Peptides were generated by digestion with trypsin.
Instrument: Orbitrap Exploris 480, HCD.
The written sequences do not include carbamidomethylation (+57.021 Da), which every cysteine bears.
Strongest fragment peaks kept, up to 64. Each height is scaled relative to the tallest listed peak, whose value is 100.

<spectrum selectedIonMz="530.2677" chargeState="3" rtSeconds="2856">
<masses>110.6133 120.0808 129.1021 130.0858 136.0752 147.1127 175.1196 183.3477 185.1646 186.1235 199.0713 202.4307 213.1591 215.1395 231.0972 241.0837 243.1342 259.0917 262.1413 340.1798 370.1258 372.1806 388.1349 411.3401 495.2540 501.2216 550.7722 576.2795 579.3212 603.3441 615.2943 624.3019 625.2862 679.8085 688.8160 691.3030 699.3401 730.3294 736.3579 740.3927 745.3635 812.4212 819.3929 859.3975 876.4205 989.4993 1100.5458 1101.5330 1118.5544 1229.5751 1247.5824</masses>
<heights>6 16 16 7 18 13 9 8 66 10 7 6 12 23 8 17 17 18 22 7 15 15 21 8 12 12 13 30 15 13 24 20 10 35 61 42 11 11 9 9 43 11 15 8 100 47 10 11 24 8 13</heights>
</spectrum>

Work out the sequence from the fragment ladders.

The neutral mass calculated from the precursor m/z 530.2677 and charge 3+ is 1587.781 Da.

y series, C-terminal end first, starting from the mass of water plus a proton (19.018):
y1 147.1127: +128.0949 = K
y2 262.1413: +115.0286 = D
y4 576.2795: +314.1382 = a gap that could be Q + W
y5 691.3030: +115.0235 = D
y6 819.3929: +128.0899 = K
y7 876.4205: +57.0276 = G
y8 989.4993: +113.0788 = L/I
y9 1118.5544: +129.0551 = E
y10 1247.5824: +129.0280 = E
MH+ - last y ion: 341.21 = an open gap

What the steps support is [341.21 Da]EELGKD[314.1382 Da]DK; they leave the rest open. Read L as L or I.

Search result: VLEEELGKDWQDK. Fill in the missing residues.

VLE accounts for the 341.21 gap (calc. 341.195).
WQ accounts for the 314.1382 gap (calc. 314.138).
Peptide mass: 1587.778 Da (calculated).

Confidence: 99%
Marked peaks:
y1+	147.1127
y2+	262.1413
y4+	576.2795
y5+	691.3030
y6+	819.3929
y7+	876.4205
y8+	989.4993
y8++	495.2540
y9+	1118.5544
y10+	1247.5824
y10++	624.3019
y11++	688.8160
y12++	745.3635
b2+	213.1591
y1-H2O+	129.1021
y1-NH3+	130.0858
y3-H2O+	372.1806
y7-NH3+	859.3975
y9-H2O+	1100.5458
y9-NH3+	1101.5330
y9-H2O++	550.7722
y10-H2O+	1229.5751
y10-H2O++	615.2943
y11-H2O++	679.8085
y12-H2O++	736.3579
a2+	185.1646
int. GK	186.1235
int. LE-CO	215.1395
int. EE-CO	231.0972
int. EE-H2O	241.0837
int. LE	243.1342
int. EE	259.0917
int. EEE-H2O	370.1258
int. EEE	388.1349
int. LEEE	501.2216